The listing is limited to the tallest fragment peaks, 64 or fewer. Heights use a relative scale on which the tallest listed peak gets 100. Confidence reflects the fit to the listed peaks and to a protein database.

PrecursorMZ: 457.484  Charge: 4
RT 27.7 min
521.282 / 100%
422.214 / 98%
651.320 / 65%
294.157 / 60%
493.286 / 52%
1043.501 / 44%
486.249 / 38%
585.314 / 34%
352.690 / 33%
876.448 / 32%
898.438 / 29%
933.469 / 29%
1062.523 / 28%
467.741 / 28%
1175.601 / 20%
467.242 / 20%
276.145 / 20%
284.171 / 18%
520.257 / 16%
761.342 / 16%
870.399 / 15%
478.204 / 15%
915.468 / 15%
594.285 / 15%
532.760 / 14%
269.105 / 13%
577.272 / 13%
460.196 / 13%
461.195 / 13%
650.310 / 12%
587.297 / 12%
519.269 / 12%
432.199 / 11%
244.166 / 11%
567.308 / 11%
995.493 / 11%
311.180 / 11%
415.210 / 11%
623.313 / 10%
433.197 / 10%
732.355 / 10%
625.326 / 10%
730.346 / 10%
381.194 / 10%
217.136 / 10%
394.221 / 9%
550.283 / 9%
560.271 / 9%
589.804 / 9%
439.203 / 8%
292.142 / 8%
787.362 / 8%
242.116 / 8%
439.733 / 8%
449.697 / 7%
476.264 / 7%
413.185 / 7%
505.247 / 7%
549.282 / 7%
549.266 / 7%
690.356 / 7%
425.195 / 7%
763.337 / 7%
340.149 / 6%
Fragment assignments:
ion	m/z
y(2)	284.171
y(3)	415.210
y(4)	486.249
y(5)	585.314
y(8)	876.448
y(9)	933.469
y(9)²⁺	467.242
y(10)	1062.523
y(11)	1175.601
b(3)	294.157
b(4)	422.214
b(5)	521.282
b(3)-H2O	276.145
a(4)	394.221
a(5)	493.286
int(MH)	269.105
int(PGH)	292.142
Call: HGVQVMIEGPGHVAMHK
ID confidence: confident
PTMs: none
Calculated monoisotopic mass: 1825.9080 Da
Explained intensity: 48%
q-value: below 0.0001
Protein: Phosphomethylpyrimidine synthase (thiC, B8GX84)
Location: 406-422

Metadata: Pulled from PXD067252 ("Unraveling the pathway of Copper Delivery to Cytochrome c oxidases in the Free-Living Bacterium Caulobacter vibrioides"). Species of origin: Caulobacter vibrioides NA1000. Recorded for this sample: strain: NA1000; material: whole cells. The proteins underwent trypsin digestion. The experiment used timsTOF Pro as its mass spectrometer.